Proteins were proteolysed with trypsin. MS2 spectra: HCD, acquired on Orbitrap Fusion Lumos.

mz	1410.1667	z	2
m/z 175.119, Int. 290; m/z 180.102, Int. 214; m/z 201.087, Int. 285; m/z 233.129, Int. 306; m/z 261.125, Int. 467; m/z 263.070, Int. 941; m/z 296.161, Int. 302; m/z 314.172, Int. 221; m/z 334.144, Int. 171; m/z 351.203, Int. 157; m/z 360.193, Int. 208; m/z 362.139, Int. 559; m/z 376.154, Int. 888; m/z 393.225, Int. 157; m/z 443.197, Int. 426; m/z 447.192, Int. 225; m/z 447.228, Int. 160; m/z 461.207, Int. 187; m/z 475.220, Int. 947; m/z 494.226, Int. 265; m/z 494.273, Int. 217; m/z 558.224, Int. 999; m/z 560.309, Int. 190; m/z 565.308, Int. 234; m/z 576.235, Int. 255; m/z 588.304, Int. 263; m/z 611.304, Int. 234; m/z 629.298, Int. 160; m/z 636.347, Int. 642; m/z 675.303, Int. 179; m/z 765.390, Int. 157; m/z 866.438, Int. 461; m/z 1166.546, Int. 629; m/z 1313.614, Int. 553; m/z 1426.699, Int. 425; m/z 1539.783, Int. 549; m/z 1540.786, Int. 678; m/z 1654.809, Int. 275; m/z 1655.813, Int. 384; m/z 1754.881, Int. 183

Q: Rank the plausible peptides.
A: EALM(ox)DVMPYVDILFGNETEAATFAR [firm, 99%]

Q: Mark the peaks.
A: 175.119 (y(1)), 201.087 (b(2)), 261.125 (internal LM(ox)), 263.070 (internal M(ox)D), 296.161 (b(3)-H2O), 314.172 (b(3)), 360.193 (internal PYV), 362.139 (internal M(ox)DV), 376.154 (internal LM(ox)D), 393.225 (y(3)), 443.197 (b(4)-H2O), 447.192 (internal ALM(ox)D), 461.207 (b(4)), 475.220 (internal LM(ox)DV), 494.273 (y(4)), 558.224 (b(5)-H2O), 565.308 (y(5)), 576.235 (b(5)), 588.304 (internal PYVDI), 611.304 (b(6)-CH4SO), 636.347 (y(6)), 675.303 (b(6)), 765.390 (y(7)), 866.438 (y(8)), 1166.546 (y(11)), 1313.614 (y(12)), 1426.699 (y(13)), 1539.783 (y(14)), 1540.786 (y(14)+i), 1654.809 (y(15)), 1655.813 (y(15)+i)

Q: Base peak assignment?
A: m/z 558.224, ion b(5)-H2O, the first 5 residues (EALMD), charge 1+ after loss of water.

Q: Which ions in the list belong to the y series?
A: y1, y3, y4, y5, y6, y7, y8, y11, y12, y13, y14 and y15.